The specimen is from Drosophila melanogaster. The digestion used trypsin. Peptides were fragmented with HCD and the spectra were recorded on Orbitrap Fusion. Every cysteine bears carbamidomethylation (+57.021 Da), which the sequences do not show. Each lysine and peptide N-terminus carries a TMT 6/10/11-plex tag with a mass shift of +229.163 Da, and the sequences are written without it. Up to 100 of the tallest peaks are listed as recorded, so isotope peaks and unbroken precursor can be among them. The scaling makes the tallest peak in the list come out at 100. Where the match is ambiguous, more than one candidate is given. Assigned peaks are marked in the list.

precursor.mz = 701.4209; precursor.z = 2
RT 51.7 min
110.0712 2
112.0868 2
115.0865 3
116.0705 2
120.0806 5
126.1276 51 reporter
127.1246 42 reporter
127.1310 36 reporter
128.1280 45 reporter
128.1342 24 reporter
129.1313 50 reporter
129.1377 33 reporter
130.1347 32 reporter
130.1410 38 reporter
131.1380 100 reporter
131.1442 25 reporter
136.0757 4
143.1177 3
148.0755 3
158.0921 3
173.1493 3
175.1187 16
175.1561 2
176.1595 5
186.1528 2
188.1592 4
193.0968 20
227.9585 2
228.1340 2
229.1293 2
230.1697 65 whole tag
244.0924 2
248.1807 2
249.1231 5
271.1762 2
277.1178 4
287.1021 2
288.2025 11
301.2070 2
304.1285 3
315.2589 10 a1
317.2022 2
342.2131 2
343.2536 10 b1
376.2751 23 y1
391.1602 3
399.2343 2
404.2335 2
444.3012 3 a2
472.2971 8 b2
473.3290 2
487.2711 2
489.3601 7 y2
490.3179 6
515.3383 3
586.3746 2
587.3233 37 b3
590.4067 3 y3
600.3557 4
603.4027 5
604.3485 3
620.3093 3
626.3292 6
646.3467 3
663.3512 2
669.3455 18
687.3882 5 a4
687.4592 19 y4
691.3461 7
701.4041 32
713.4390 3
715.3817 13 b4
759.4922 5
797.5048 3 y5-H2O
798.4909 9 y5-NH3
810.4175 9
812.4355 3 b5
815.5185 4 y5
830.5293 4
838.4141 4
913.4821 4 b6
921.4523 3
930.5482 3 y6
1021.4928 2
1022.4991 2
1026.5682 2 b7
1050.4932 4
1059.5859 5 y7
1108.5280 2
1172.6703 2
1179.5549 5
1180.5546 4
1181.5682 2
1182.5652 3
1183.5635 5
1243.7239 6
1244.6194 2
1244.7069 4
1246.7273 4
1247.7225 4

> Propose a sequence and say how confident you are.
1) IEDQPTLK (confidence 0.99)